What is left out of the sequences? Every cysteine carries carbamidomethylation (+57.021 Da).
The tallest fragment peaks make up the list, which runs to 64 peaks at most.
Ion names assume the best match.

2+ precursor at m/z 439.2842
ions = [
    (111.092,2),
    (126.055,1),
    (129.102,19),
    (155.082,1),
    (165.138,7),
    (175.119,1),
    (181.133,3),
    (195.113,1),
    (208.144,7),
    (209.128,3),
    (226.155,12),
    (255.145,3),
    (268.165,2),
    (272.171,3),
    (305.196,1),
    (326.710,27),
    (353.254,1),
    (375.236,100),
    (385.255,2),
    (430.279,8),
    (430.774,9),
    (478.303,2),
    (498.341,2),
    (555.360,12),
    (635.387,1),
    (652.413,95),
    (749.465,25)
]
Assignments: 175.12 -> y_1+, 272.17 -> y_2+, 385.26 -> y_3+, 498.34 -> y_4+, 555.36 -> y_5+, 652.41 -> y_6+, 326.71 -> y_6++, 749.47 -> y_7+, 375.24 -> y_7++, 226.16 -> b_2+, 255.15 -> y_2-NH3+, 635.39 -> y_6-NH3+, 208.14 -> b_2-H2O+, 209.13 -> b_2-NH3+, 305.20 -> b_3-H2O+, 430.28 -> precursor-H2O++, 430.77 -> precursor-NH3++, 155.08 -> internal PG, 195.11 -> internal PP, 268.17 -> internal PGL, 478.30 -> internal PPGLL
Putative peptide: KPPGLLPR
P(correct): 99%
Precursor error: -0.8 ppm; Protein match: Glutathione S-transferase kappa 1 (GSTK1, Q9Y2Q3); Position in protein: 54-61; Observed mass: 876.554 Da

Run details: The specimen is from Homo sapiens. Fragmentation method: HCD.